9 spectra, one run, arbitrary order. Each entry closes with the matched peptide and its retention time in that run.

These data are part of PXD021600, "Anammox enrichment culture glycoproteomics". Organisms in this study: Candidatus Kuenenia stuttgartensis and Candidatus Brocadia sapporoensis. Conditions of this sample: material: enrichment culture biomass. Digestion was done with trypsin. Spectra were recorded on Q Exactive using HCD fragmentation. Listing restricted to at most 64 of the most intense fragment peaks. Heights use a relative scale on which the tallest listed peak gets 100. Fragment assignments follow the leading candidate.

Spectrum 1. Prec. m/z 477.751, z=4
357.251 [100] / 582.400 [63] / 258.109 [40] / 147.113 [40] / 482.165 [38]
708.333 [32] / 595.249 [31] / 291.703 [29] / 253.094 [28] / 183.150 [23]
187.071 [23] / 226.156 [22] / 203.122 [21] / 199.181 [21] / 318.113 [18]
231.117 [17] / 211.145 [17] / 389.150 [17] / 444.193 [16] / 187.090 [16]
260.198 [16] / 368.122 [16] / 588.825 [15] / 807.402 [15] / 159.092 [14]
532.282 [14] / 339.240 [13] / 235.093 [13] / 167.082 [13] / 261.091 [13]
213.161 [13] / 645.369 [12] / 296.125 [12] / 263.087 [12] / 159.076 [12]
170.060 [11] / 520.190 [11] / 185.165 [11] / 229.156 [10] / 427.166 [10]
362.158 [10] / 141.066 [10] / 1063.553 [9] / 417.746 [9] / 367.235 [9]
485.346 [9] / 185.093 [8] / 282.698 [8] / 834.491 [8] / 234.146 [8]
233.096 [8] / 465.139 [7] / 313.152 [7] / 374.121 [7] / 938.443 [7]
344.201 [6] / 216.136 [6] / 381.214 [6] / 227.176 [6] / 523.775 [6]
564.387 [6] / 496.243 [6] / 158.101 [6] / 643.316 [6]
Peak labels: 147.113 y1 +K, 260.198 y2 +L, 357.251 y3 +P, 485.346 y4 +K, 582.400 y5 +P, 291.703 y5²⁺, 834.491 y7 +HD, 417.746 y7²⁺, 1063.553 y9 +ND, 532.282 y9²⁺, 588.825 y10²⁺ +I, 645.369 y11²⁺ +L, 258.109 b3 +AGE, 389.150 b4 +M, 520.190 b5 +M, 339.240 y3-H2O, 318.113 int. GEM, 344.201 int. MVL, 362.158 int. MMV, 368.122 int. DHD, 482.165 int. NDHD
Proposed sequence: AGEMMVLINDHDPKPLK [firm, 99%]
Recorded at 59.8 min

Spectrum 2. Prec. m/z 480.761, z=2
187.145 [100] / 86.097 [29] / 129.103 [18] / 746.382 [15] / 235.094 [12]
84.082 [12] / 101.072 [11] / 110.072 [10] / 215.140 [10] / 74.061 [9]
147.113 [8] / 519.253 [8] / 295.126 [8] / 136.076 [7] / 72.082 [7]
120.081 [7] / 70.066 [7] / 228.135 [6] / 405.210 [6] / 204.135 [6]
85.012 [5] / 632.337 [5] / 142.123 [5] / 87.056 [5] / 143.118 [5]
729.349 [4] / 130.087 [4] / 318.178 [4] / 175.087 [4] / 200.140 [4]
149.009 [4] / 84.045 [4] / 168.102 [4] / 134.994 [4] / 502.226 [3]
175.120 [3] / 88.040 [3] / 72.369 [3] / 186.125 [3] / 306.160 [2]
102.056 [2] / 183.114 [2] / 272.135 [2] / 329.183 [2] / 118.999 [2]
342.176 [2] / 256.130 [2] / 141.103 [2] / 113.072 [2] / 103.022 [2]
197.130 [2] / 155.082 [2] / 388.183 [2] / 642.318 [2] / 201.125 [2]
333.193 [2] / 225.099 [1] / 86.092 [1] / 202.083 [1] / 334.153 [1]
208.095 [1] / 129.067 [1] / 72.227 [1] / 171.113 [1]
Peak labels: 147.113 y1 +K, 204.135 y2 +G, 318.178 y3 +N, 405.210 y4 +S, 519.253 y5 +N, 632.337 y6 +L, 746.382 y7 +N, 215.140 b2 +TI, 329.183 b3 +N, 129.103 y1-H2O, 130.087 y1-NH3, 186.125 y2-H2O, 388.183 y4-NH3, 502.226 y5-NH3, 729.349 y7-NH3, 197.130 b2-H2O, 74.061 a1, 187.145 a2, 200.140 int. IN-CO, 202.083 int. NS, 228.135 int. IN, 342.176 int. NLN, 84.082 Imm-K-NH3, 86.097 Imm-L/I, 87.056 Imm-N
Proposed sequence: TINLNSNGK [firm, 99%]
Recorded at 13.9 min

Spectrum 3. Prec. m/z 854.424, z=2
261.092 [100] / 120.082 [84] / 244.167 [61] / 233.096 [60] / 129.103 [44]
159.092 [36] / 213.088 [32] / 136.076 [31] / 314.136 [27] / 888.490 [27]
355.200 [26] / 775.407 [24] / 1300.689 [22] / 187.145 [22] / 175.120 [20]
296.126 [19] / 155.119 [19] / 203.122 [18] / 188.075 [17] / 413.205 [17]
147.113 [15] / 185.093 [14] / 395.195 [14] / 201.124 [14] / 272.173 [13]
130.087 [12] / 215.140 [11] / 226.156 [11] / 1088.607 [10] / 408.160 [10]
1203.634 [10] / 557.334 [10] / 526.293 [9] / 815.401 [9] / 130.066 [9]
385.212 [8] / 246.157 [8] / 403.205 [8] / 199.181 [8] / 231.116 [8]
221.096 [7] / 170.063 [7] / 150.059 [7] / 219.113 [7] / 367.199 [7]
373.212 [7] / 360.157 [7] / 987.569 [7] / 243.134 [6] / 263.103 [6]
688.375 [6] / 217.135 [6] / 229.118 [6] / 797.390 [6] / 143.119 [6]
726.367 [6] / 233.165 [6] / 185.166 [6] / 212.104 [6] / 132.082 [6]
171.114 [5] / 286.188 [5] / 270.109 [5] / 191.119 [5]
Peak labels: 147.113 y1 +K, 244.167 y2 +P, 373.212 y3 +E, 557.334 y5 +AI, 688.375 y6 +M, 775.407 y7 +S, 888.490 y8 +I, 987.569 y9 +V, 1088.607 y10 +T, 1203.634 y11 +D, 1300.689 y12 +P, 261.092 b2 +ME, 408.160 b3 +F, 129.103 y1-H2O, 130.087 y1-NH3, 226.156 y2-H2O, 355.200 y3-H2O, 233.096 a2, 185.093 int. PD-CO, 201.124 int. TV, 213.088 int. PD, 215.140 int. IE-CO, 243.134 int. IE, 296.126 int. PDT-H2O, 314.136 int. PDT, 360.157 int. FPD, 403.205 int. ISMA, 413.205 int. PDTV, 526.293 int. PDTVI, 120.082 Imm-F
Proposed sequence: MEFPDTVISMAIEPK [firm, 99%]
Recorded at 100.6 min

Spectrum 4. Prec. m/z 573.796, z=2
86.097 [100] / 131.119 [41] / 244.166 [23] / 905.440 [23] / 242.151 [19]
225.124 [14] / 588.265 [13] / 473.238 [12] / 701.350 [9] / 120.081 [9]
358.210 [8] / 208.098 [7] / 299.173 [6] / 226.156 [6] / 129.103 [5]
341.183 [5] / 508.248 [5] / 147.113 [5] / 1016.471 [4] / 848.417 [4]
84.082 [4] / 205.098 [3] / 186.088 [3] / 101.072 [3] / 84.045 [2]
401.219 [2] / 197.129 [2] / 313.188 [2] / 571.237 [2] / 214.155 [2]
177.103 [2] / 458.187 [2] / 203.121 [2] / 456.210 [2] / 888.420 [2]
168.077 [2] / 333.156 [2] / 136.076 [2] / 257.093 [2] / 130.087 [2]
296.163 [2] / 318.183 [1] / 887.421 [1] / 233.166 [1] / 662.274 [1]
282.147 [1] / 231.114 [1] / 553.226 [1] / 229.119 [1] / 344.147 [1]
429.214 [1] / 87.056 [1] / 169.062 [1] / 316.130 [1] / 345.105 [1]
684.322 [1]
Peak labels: 147.113 y1 +K, 244.166 y2 +P, 358.210 y3 +N, 473.238 y4 +D, 588.265 y5 +D, 701.350 y6 +L, 848.417 y7 +F, 905.440 y8 +G, 242.151 b2 +LQ, 299.173 b3 +G, 129.103 y1-H2O, 130.087 y1-NH3, 226.156 y2-H2O, 341.183 y3-NH3, 456.210 y4-NH3, 571.237 y5-NH3, 684.322 y6-NH3, 887.421 y8-H2O, 888.420 y8-NH3, 1016.471 y9-NH3, 508.248 y9-H2O²⁺, 225.124 b2-NH3, 282.147 b3-NH3, 429.214 b4-NH3, 214.155 a2, 177.103 int. GF-CO, 186.088 int. QG, 205.098 int. GF, 229.119 int. LD, 318.183 int. GFL, 333.156 int. QGF, 344.147 int. LDD, 345.105 int. DDN, 458.187 int. LDDN, 84.045 Imm-Q-NH3, 84.082 Imm-K-NH3, 86.097 Imm-L/I, 87.056 Imm-N, 101.072 Imm-Q, 120.081 Imm-F
Proposed sequence: LQGFLDDNPK [firm, 99%]
Recorded at 47.1 min

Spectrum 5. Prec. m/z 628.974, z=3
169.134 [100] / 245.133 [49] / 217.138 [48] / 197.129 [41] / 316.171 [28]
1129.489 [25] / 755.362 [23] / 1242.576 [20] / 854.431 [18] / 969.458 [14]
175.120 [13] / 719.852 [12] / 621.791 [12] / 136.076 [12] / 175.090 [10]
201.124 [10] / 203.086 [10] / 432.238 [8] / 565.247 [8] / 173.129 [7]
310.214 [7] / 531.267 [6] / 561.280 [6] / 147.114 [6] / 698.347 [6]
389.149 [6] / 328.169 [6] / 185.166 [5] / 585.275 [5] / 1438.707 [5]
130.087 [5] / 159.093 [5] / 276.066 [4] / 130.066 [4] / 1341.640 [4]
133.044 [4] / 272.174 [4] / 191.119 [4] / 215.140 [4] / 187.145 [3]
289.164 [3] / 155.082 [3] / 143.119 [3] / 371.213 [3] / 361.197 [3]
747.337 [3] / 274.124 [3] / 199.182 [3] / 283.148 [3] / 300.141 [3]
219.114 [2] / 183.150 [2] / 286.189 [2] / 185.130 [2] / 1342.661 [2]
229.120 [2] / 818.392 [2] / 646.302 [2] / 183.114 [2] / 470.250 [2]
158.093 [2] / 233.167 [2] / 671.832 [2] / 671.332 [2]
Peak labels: 175.120 y1 +R, 361.197 y2 +W, 432.238 y3 +A, 561.280 y4 +E, 698.347 y5 +H, 755.362 y6 +G, 854.431 y7 +V, 969.458 y8 +D, 1129.489 y9 +C(cam), 565.247 y9²⁺, 1242.576 y10 +I, 621.791 y10²⁺, 1341.640 y11 +V, 671.332 y11²⁺, 1438.707 y12 +P, 719.852 y12²⁺, 245.133 b2 +LM, 316.171 b3 +A, 158.093 y1-NH3, 217.138 a2, 169.134 int. PV-CO, 175.090 int. MA-CO, 197.129 int. PV, 203.086 int. MA, 274.124 int. IC(cam), 276.066 int. C(cam)D, 300.141 int. AMP, 310.214 int. PVI, 328.169 int. MPV, 389.149 int. IC(cam)D, 585.275 int. PVIC(cam)D, 133.044 Imm-C(cam), 159.093 Imm-W, 671.832 y11²⁺ iso1
Proposed sequence: LMAMPVIC(cam)DVGHEAWR [firm, 99%]
Recorded at 84.1 min

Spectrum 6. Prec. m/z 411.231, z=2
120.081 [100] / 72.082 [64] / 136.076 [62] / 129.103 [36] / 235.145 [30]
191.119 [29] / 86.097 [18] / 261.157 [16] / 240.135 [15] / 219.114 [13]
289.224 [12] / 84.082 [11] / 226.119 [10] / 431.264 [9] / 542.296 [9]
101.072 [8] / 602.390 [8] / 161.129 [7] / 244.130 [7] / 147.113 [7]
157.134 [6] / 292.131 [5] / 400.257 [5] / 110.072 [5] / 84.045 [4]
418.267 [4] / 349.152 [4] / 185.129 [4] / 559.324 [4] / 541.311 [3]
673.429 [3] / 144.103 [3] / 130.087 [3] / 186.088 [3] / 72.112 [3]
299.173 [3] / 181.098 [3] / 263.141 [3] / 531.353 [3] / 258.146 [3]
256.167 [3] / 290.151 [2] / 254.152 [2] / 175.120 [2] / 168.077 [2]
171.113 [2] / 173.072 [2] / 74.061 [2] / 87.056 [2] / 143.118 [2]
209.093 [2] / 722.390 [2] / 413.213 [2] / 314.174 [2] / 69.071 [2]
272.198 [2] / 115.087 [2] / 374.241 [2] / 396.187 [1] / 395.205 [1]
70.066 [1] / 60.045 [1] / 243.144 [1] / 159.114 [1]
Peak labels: 147.113 y1 +K, 261.157 y2 +N, 374.241 y3 +I, 431.264 y4 +G, 559.324 y5 +Q, 722.390 y6 +Y, 263.141 b2 +VY, 129.103 y1-H2O, 130.087 y1-NH3, 243.144 y2-H2O, 244.130 y2-NH3, 542.296 y5-NH3, 235.145 a2, 299.173 int. QGI, 349.152 int. YQG, 413.213 int. QGIN, 72.082 Imm-V, 84.045 Imm-Q-NH3, 84.082 Imm-K-NH3, 86.097 Imm-L/I, 87.056 Imm-N, 101.072 Imm-Q, 136.076 Imm-Y
Proposed sequence: VYQGINK [firm, 99%]
Recorded at 10.7 min

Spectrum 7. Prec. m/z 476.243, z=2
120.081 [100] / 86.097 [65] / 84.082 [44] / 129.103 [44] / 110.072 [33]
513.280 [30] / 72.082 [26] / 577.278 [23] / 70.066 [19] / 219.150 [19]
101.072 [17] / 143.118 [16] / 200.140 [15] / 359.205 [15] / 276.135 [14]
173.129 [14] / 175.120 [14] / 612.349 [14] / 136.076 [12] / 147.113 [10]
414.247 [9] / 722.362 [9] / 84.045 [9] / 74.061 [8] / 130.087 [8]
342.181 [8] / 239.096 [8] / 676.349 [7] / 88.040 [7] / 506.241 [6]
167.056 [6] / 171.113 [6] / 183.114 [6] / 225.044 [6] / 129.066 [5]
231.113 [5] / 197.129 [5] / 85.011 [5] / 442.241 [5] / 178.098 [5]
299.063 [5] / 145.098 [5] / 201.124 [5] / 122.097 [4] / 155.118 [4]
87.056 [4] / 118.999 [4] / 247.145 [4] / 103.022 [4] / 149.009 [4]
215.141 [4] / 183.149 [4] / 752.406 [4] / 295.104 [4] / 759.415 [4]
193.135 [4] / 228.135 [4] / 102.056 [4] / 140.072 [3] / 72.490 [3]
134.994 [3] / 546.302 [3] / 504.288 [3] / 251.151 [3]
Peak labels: 175.120 y1 +R, 359.205 y3 +PS, 506.241 y4 +M(ox), 577.278 y5 +A, 676.349 y6 +V, 129.066 b2 +GA, 276.135 b3 +F, 342.181 y3-NH3, 442.241 y4-CH4SO, 513.280 y5-CH4SO, 612.349 y6-CH4SO, 759.415 y7-CH4SO, 101.072 a2, 70.066 Imm-P, 72.082 Imm-V, 120.081 Imm-F
Proposed sequence: GAFVAM(ox)PSR [firm, 99%]
Recorded at 24.1 min

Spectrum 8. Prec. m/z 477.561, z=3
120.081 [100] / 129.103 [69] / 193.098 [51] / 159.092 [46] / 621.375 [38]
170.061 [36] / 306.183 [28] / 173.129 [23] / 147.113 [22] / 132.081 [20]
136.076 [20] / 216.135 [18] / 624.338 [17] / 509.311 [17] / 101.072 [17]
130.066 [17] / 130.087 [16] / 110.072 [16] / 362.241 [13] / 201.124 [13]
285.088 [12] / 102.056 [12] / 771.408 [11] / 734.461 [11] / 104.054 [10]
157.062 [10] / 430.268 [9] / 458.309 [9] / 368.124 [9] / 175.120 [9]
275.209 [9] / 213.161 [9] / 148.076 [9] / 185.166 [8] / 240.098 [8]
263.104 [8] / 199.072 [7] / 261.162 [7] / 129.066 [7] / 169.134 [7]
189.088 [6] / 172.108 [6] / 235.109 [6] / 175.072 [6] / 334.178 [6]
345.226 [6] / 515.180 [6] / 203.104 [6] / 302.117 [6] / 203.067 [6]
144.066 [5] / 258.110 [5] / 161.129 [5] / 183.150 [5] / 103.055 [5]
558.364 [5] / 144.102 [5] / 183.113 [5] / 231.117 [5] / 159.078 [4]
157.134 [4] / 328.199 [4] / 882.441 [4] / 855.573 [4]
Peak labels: 147.113 y1 +K, 275.209 y2 +K, 362.241 y3 +S, 509.311 y4 +F, 624.338 y5 +D, 771.408 y6 +F, 302.117 b2 +WD, 129.103 y1-H2O, 130.087 y1-NH3, 882.441 y7-NH3, 101.072 Imm-Q, 102.056 Imm-E, 120.081 Imm-F, 159.092 Imm-W
Proposed sequence: WDTEQFDFSKK [firm, 99%]
Recorded at 60.4 min

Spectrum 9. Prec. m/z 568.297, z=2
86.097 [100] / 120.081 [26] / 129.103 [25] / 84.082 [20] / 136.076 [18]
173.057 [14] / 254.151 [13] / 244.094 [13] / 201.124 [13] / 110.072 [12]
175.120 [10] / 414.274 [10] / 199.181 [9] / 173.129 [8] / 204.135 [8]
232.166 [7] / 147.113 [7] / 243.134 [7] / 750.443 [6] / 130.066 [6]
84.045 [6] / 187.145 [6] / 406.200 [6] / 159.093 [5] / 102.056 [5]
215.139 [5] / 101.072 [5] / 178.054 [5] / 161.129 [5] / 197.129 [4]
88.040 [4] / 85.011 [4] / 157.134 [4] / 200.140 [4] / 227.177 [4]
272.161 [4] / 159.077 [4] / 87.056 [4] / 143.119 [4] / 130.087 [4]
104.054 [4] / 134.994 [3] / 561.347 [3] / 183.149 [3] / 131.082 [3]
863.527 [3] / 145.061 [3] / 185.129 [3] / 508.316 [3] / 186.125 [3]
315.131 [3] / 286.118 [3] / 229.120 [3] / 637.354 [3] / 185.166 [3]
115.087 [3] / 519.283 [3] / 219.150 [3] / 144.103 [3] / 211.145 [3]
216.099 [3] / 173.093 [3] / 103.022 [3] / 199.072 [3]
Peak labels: 147.113 y1 +K, 204.135 y2 +G, 414.274 y4 +PL, 561.347 y5 +F, 173.057 b2 +DG, 244.094 b3 +A, 315.131 b4 +A, 129.103 y1-H2O, 130.087 y1-NH3, 186.125 y2-H2O, 88.040 a1, 145.061 a2, 216.099 a3, 157.134 int. AL-CO, 183.149 int. PL-CO, 185.129 int. AL, 211.145 int. PL, 84.082 Imm-K-NH3, 86.097 Imm-L/I, 104.054 Imm-M, 120.081 Imm-F
Proposed sequence: DGAALM(ox)FPLGK [firm, 99%]
Recorded at 78.9 min